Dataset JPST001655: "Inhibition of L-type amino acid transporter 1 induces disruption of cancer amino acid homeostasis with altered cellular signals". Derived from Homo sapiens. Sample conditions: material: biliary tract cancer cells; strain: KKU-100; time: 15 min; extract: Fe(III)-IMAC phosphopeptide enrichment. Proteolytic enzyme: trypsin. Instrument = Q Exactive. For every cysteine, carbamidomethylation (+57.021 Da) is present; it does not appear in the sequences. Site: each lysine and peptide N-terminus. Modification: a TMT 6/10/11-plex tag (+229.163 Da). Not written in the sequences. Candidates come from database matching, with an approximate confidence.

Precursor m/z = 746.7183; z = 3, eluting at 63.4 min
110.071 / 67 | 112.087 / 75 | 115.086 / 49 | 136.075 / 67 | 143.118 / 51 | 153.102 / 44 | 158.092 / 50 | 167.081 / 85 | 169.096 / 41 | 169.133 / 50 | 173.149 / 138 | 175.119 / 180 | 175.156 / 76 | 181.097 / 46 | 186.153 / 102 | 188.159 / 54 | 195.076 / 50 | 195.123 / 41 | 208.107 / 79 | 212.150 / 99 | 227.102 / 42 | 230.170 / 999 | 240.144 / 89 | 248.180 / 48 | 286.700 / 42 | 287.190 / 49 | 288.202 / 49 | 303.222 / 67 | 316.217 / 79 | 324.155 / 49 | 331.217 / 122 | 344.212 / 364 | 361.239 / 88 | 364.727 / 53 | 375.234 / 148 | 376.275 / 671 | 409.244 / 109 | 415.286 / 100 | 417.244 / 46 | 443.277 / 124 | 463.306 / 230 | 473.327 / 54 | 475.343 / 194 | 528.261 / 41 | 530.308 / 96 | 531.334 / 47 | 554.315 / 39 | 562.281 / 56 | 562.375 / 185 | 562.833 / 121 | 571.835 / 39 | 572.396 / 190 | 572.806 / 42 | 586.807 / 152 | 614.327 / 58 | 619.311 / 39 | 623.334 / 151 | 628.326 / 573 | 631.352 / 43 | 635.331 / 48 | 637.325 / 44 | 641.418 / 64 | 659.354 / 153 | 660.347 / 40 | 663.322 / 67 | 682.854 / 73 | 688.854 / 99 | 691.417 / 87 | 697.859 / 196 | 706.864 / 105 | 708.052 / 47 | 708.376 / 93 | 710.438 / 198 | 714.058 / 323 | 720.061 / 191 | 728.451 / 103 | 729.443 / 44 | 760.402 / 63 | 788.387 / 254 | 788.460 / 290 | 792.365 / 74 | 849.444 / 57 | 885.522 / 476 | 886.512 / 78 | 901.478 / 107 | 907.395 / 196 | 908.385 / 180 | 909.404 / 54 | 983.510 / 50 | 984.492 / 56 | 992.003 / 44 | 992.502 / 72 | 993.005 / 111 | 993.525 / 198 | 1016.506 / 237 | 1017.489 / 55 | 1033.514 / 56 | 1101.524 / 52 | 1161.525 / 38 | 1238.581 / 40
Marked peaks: 112.087 = immonium R-NH3, 230.170 = whole tag, 316.217 = a1, 324.155 = PPE internal, 344.212 = b1, 376.275 = y1, 415.286 = a2, 443.277 = b2, 463.306 = y2, 530.308 = b3, 562.375 = y3, 562.833 = y8-H3PO4++, 586.807 = b8++, 628.326 = b9-H3PO4++, 659.354 = b4, 691.417 = y4, 714.058 = p-H3PO4+++, 849.444 = y13-H3PO4++, 885.522 = y6, 901.478 = b6, 1016.506 = b7
Likeliest peptide: NVSEELDRT[Phospho]PPEVSK - 99%
Chemical formula: C87[13C]8H159N22[15N]2O35P
Calculated mass: 2237.1346 Da
Precursor mass error: -0.7 ppm
Precursor neutral mass: 2237.133 Da
Stretches of unproven order: E5-L6